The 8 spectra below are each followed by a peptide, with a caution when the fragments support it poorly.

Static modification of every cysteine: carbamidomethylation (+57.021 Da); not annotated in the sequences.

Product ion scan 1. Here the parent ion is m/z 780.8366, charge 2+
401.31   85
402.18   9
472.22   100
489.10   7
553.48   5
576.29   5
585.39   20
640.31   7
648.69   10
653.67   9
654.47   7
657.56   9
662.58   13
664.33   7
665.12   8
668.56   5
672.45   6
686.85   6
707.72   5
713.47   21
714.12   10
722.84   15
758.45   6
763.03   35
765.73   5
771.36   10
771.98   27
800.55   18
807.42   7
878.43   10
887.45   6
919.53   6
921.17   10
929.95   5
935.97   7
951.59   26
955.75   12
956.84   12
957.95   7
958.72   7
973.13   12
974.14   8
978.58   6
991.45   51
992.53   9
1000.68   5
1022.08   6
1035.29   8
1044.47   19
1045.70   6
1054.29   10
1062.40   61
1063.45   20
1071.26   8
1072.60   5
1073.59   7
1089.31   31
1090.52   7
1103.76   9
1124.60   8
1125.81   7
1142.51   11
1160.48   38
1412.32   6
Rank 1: AGGSSFS(+79.97)SSGALAPER
Estimated probability: 45%
Also possible: AGGSS(+79.97)FSSSGALAPER [30%]; AGGS(+79.97)SFSSSGALAPER [20%]
Identified fragments (first sequence):
  401.31 y3
  402.18 y3 isotope
  472.22 y4
  489.10 b6-H2O
  576.29 b7-H3PO4
  585.39 y5
  713.47 y7
  771.98 precursor-H2O 2+
  800.55 y8
  807.42 b10-H3PO4
  878.43 b11-H3PO4
  991.45 b12-H3PO4
  992.53 b12-H3PO4 isotope
  1054.29 y10
  1062.40 b13-H3PO4
  1063.45 b13-H3PO4 isotope
  1089.31 b12
  1103.76 y11-H3PO4
  1142.51 b13-H2O
  1160.48 b13

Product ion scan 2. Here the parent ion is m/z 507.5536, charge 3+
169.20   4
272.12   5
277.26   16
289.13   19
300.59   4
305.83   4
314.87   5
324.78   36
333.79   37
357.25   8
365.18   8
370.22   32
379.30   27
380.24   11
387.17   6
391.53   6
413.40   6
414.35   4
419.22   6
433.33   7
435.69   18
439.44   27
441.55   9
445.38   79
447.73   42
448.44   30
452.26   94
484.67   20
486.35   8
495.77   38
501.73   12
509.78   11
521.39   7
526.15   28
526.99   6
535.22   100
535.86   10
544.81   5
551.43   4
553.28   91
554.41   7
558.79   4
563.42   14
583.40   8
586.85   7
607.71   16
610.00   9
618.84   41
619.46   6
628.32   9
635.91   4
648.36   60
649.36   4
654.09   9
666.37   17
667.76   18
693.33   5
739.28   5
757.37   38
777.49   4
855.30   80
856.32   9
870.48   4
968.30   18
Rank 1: APAM(+15.99)AS(+79.97)TELTYNR
Estimated probability: 75%
Also possible: APAM(+15.99)AST(+79.97)ELTYNR [25%]
Identified fragments (first sequence):
  169.20 b2
  272.12 y2-NH3
  277.26 y4 2+
  289.13 y2
  314.87 b7-H3PO4 2+
  333.79 y5 2+
  379.30 b8-H3PO4 2+
  387.17 b4
  419.22 b8-H2O 2+
  435.69 b9-H3PO4 2+
  448.44 y7 2+
  452.26 y3
  484.67 b9 2+
  486.35 b10-H3PO4 2+
  501.73 precursor-H2O 3+
  526.15 b10-H2O 2+
  535.22 b10 2+
  553.28 y4
  554.41 y4 isotope
  558.79 y9-H2O 2+
  607.71 b11-H2O 2+
  628.32 b7-H3PO4
  648.36 y5-H2O
  666.37 y5
  667.76 y11-H2O 2+
  757.37 b8-H3PO4
  855.30 b8
  856.32 b8 isotope
  870.48 b9-H3PO4
  968.30 b9

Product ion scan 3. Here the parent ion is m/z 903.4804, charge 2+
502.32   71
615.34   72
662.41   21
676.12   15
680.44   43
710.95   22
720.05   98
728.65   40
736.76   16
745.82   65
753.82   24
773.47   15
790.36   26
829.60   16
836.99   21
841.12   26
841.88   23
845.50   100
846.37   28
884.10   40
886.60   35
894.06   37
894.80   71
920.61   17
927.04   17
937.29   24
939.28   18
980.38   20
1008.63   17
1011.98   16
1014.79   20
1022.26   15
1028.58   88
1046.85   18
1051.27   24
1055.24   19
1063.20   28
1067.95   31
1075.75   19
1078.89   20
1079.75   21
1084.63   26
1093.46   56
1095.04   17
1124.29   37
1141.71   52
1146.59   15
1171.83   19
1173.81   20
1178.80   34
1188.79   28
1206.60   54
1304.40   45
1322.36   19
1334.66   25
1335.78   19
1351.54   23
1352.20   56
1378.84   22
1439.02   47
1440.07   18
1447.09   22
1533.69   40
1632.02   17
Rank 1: S(+79.97)LSSPLLQTALLQQAR
Estimated probability: 75%
Also possible: SLSS(+79.97)PLLQTALLQQAR [20%]
Identified fragments (first sequence):
  502.32 y4
  615.34 y5
  680.44 b7-H3PO4
  720.05 y13 2+
  728.65 y6
  894.80 precursor-H2O 2+
  1028.58 y9
  1141.71 y10
  1439.02 y13
  1440.07 y13 isotope
  1632.02 b15

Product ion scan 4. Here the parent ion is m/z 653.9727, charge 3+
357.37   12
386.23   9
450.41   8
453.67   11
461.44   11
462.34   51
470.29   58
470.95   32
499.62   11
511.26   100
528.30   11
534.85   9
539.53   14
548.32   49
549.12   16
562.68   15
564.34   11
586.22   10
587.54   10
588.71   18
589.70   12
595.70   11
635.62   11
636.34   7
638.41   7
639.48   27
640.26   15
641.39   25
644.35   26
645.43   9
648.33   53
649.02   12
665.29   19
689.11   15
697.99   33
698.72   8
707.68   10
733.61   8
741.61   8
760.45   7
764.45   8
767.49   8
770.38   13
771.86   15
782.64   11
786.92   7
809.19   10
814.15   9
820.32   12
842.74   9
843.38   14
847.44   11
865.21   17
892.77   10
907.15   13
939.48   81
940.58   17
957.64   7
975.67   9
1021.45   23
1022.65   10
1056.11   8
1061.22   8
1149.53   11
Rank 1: (-17.03)-QAS(+79.97)SEVSLRPTSSVFSSK
Estimated probability: 45%
Also possible: (-17.03)-QASS(+79.97)EVSLRPTSSVFSSK [40%]
Identified fragments (first sequence):
  450.41 y4-H2O
  462.34 b9-H3PO4 2+
  470.29 y9 2+
  511.26 b9 2+
  548.32 y10 2+
  636.34 y6-H2O
  665.29 b6
  697.99 y13 2+ or b14-H3PO4 2+
  767.49 b8-H3PO4
  820.32 b15 2+
  865.21 b8
  939.48 y9
  940.58 y9 isotope
  1021.45 b9

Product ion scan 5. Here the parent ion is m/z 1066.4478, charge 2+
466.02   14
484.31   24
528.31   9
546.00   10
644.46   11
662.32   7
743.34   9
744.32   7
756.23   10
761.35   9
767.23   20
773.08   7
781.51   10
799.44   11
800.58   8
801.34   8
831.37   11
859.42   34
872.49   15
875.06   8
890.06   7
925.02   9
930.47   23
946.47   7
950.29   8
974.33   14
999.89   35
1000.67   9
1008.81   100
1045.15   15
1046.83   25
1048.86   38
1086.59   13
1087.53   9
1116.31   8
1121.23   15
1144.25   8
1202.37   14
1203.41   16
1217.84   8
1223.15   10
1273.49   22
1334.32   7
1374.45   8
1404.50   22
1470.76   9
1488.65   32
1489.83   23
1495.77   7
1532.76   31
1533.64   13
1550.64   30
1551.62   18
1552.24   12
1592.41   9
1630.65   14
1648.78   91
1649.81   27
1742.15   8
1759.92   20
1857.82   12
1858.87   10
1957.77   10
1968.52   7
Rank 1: SPVAEPFAMDVESQSS(+79.97)DGAK
Estimated probability: 60%
Also possible: SPVAEPFAMDVESQS(+79.97)SDGAK [35%]
Identified fragments (first sequence):
  484.31 b5
  644.46 y6
  761.35 y8-H3PO4
  781.51 b8-H2O
  799.44 b8
  859.42 y8
  925.02 y17 2+
  930.47 b9
  974.33 y18 2+ or y19-H3PO4 2+
  1202.37 y11
  1273.49 b12
  1404.50 y13
  1470.76 b14-H2O
  1488.65 b14
  1489.83 b14 isotope
  1550.64 y15-H3PO4
  1630.65 y15-H2O
  1648.78 y15
  1649.81 y15 isotope
  1857.82 b17
  1858.87 b17 isotope
  1957.77 a19
  1968.52 b19-NH3

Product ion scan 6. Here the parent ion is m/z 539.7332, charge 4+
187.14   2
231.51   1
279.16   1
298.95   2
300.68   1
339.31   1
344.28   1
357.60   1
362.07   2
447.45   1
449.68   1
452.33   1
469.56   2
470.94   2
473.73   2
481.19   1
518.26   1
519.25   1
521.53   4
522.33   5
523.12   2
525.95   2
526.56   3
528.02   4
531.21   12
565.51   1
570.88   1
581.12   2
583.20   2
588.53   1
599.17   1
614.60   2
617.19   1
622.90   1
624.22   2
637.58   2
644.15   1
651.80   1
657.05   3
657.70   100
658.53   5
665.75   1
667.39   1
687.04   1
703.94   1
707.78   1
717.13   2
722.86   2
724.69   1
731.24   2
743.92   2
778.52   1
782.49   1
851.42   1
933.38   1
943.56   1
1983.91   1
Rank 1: TMRTM(+15.99)DS(+79.97)PAGGLQLDGNQAP
Estimated probability: 40%
Also possible: T(+79.97)M(+15.99)RTMDSPAGGLQLDGNQAP [5%]; T(+79.97)MRTM(+15.99)DSPAGGLQLDGNQAP [5%]
Identified fragments (first sequence):
  187.14 y2
  526.56 y11-H2O 2+
  657.70 b12 2+

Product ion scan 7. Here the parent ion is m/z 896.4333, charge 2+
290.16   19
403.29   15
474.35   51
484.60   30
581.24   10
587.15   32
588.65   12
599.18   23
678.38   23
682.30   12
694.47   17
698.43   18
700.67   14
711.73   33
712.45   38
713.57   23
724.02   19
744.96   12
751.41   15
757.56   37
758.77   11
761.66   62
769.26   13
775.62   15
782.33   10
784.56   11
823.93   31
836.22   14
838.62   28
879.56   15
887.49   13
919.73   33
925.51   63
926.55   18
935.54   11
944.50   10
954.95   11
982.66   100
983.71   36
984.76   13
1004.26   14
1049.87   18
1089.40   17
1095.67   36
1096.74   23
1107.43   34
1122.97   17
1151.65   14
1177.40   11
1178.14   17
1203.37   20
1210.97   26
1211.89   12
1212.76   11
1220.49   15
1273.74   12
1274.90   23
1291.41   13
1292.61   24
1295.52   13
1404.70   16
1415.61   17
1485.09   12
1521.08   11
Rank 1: TAGGGS(+79.97)ADLGPAGLLALDR
Estimated probability: 50%
Also possible: T(+79.97)AGGGSADLGPAGLLALDR [50%]
Identified fragments (first sequence):
  290.16 y2
  403.29 y3
  474.35 y4
  587.15 y5
  599.18 b8-H3PO4
  700.67 y6
  712.45 b9-H3PO4
  713.57 b9-H3PO4 isotope
  757.56 y7
  761.66 y17-H3PO4 2+
  769.26 b10-H3PO4
  782.33 a9 or y16 2+
  887.49 precursor-H2O 2+
  925.51 y9
  926.55 y9 isotope
  982.66 y10
  983.71 y10 isotope
  1095.67 y11
  1096.74 y11 isotope
  1107.43 b14-H3PO4
  1404.70 b17-H3PO4

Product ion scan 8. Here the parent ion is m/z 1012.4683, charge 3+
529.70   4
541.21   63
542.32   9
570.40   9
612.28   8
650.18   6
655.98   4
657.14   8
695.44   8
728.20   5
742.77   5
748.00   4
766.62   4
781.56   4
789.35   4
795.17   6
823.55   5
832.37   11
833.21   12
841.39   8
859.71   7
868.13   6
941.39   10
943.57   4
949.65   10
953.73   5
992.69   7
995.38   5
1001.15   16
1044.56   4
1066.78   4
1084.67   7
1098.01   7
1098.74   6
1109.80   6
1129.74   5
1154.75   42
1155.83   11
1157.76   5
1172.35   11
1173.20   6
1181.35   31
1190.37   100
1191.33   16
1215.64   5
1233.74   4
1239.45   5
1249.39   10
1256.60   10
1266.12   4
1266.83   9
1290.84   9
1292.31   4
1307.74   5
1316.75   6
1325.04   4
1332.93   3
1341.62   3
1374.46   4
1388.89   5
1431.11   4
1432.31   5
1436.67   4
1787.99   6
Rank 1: TPPPGASASPAAAATSASTSAQADQLASS(+79.97)LDR
Estimated probability: 75%
Also possible: TPPPGASASPAAAATSASTSAQADQLAS(+79.97)SLDR [15%]
Identified fragments (first sequence):
  570.40 y4
  832.37 b20-H2O 2+
  868.13 b21-H2O 2+
  941.39 b22 2+
  1084.67 y9
  1098.01 b25 2+
  1129.74 b14-H2O
  1154.75 b26 2+
  1181.35 b27-H2O 2+
  1190.37 b27 2+
  1233.74 b28 2+
  1249.39 y26-H2O 2+
  1256.60 y12-H3PO4
  1787.99 y17

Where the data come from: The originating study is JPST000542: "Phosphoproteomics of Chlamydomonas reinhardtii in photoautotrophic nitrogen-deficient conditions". The study asks which phosphorylation events depend on the kinase TAR1 in Chlamydomonas reinhardtii under photoautotrophic nitrogen-deficient conditions with air containing 5% CO2. Wild type, the tar1-1 mutant and a third line (C1, probably a complemented line) were sampled at 0, 0.5 and 6 h, with four replicates each, for phosphoproteomics. The digesting enzyme was trypsin. MS/MS acquired on LTQ Orbitrap. Low-resolution MS/MS; allow 0.5 m/z on fragment masses.